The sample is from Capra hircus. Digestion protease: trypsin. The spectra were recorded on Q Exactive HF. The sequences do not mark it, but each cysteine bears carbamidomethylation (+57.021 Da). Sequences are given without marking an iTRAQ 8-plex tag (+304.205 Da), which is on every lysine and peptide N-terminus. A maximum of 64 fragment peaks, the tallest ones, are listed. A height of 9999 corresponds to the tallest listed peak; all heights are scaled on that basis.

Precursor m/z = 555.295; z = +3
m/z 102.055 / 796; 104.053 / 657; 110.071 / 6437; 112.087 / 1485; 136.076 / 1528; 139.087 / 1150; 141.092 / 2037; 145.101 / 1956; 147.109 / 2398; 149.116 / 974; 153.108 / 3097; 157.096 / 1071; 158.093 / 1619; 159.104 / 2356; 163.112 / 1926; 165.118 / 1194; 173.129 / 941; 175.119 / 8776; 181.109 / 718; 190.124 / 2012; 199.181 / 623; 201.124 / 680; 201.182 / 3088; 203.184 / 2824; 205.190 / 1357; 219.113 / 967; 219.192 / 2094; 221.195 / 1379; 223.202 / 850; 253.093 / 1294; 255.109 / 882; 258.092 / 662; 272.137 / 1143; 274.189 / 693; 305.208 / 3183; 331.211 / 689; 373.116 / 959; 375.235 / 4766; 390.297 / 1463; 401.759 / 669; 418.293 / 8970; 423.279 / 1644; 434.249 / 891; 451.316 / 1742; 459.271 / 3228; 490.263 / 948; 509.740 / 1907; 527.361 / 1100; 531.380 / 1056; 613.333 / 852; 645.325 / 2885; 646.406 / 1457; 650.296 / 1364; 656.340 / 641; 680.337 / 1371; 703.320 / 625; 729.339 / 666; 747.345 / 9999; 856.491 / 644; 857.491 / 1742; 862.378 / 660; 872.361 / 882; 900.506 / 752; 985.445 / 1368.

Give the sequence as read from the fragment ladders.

The neutral mass is 1662.863 Da for the 3+ precursor at m/z 555.295.

We read the y series from the C-terminus, starting from water plus a proton (19.018):
y1 175.119: +156.101 = R
y2 274.189: +99.070 = V
y3 375.235: +101.046 = T
y4 490.263: +115.028 = D
y5 650.296: +160.033 = C(+57.02)
y6 747.345: +97.049 = P
y7 862.378: +115.033 = D
Last y ion to whole peptide (MH+): 801.49 = a gap, left open

The b series goes from the N-terminus, and its starting value is a proton (1.007):
b1 418.293: +417.286 = L/I with the terminal +304.21
b2 531.380: +113.087 = L/I
b3 646.406: +115.026 = D

Between the cleavages of b 646.406 and y 862.378, by the precursor mass: 156.09 = R

Match = LLDRDPCDTVR, mass (calc.) = 1662.867 Da. The ladders do not distinguish L from I.

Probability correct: 99%
Ion assignments:
  175.119 y1
  274.189 y2
  375.235 y3
  490.263 y4
  650.296 y5
  747.345 y6
  862.378 y7
  509.740 y8^2+
  418.293 b1
  531.380 b2
  646.406 b3
  401.759 b4^2+
  459.271 b5^2+
  645.325 b8^2+
  158.093 y1-NH3
  729.339 y6-H2O
  900.506 b5-NH3
  390.297 a1
  173.129 TV-CO internal
  201.124 TV internal
  258.092 PC internal
  272.137 DR internal
  373.116 DPC internal
  112.087 imm(R-NH3)